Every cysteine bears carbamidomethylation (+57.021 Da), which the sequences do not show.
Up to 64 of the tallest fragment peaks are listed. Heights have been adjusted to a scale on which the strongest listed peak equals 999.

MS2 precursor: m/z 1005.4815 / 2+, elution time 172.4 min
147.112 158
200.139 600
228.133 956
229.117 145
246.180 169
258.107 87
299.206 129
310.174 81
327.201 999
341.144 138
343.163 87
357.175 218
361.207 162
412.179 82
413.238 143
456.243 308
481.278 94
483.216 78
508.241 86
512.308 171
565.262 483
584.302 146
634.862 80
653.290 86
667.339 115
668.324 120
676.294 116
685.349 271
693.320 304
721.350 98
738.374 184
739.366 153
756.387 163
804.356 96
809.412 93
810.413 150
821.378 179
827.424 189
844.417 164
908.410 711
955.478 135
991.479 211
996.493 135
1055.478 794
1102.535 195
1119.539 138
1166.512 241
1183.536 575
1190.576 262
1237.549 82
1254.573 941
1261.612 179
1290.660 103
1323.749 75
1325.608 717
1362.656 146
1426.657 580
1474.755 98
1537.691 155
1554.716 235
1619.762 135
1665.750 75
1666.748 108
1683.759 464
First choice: NLVEQTAAQFSQQGM(+15.99)DVK
Confidence: high, 99%
Elemental formula: C84H136N24O31S
Mass error: -2.0 ppm
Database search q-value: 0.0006
Residues whose order the peaks leave open: N1-L2
Peak identities:
147.112 158 y(1)
200.139 600 a(2)
228.133 956 b(2)
229.117 145 internal VE
246.180 169 y(2)
258.107 87 internal EQ
299.206 129 a(3)
310.174 81 b(3)-NH3
327.201 999 b(3)
341.144 138 ?
343.163 87 ?
357.175 218 internal VEQ
361.207 162 y(3)
412.179 82 ?
413.238 143 ?
456.243 308 b(4)
481.278 94 ?
483.216 78 ?
508.241 86 y(4)
512.308 171 ?
565.262 483 y(5)
584.302 146 b(5)
634.862 80 ?
653.290 86 ?
667.339 115 b(6)-H2O
668.324 120 b(6)-NH3
676.294 116 y(6)-NH3
685.349 271 b(6)
693.320 304 y(6)
721.350 98 ?
738.374 184 b(7)-H2O
739.366 153 b(7)-NH3
756.387 163 b(7)
804.356 96 y(7)-NH3
809.412 93 b(8)-H2O
810.413 150 ?
821.378 179 y(7)
827.424 189 b(8)
844.417 164 y(8)-CH4SO
908.410 711 y(8)
955.478 135 b(9)
991.479 211 y(9)-CH4SO
996.493 135 ?
1055.478 794 y(9)
1102.535 195 ?
1119.539 138 y(10)-CH4SO
1166.512 241 y(10)-NH3
1183.536 575 y(10)
1190.576 262 y(11)-CH4SO
1237.549 82 y(11)-NH3
1254.573 941 y(11)
1261.612 179 y(12)-CH4SO
1290.660 103 ?
1323.749 75 ?
1325.608 717 y(12)
1362.656 146 y(13)-CH4SO
1426.657 580 y(13)
1474.755 98 ?
1537.691 155 y(14)-NH3
1554.716 235 y(14)
1619.762 135 y(15)-CH4SO
1665.750 75 y(15)-H2O
1666.748 108 y(15)-H2O 13C
1683.759 464 y(15)

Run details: Recorded for this sample: organism: Synechococcus; treatment: cyanophage infection. The digesting enzyme was trypsin. For these measurements the instrument was Q Exactive and fragmentation was done by HCD.